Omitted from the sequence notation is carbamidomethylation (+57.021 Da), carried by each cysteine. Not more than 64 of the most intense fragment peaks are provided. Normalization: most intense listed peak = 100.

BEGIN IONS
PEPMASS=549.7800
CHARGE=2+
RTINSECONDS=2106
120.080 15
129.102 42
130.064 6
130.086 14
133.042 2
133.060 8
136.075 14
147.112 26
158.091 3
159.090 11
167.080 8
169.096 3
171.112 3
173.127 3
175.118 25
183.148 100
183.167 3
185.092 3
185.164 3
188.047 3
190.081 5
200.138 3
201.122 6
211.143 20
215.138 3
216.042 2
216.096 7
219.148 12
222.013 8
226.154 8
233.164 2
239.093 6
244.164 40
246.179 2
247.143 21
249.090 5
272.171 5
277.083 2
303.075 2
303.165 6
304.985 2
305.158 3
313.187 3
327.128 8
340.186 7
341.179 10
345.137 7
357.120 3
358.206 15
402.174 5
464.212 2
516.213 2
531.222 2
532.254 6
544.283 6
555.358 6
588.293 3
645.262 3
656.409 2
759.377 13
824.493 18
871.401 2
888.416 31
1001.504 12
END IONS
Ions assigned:
y1	147.112
y2	244.164
y3	358.206
y4	544.283
y6	759.377
y7	888.416
y8	1001.504
b2	211.143
b3	340.186
y1-H2O	129.102
y1-NH3	130.086
y2-H2O	226.154
y3-NH3	341.179
a2	183.148
internal-SQ	216.096
internal-ESQ-H2O	327.128
internal-ESQ	345.137
internal-SQW	402.174
W immonium	159.090
Interpretation: PIESQWNPK
ID confidence: high
Next best: -
Mods: none
Elemental formula: C50H75N13O15
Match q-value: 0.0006
Protein's organism: Mus musculus
Observed mass: 1097.545 Da
Termini: one end was not made by the enzyme
Residues whose order the peaks leave open: S4-Q5

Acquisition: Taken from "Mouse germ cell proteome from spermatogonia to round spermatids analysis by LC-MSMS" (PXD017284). Source species: Mus musculus. Recorded for this sample: material: male germ cells; fraction: fraction 2. Protein digestion was performed with trypsin. Setup: Q Exactive HF, HCD.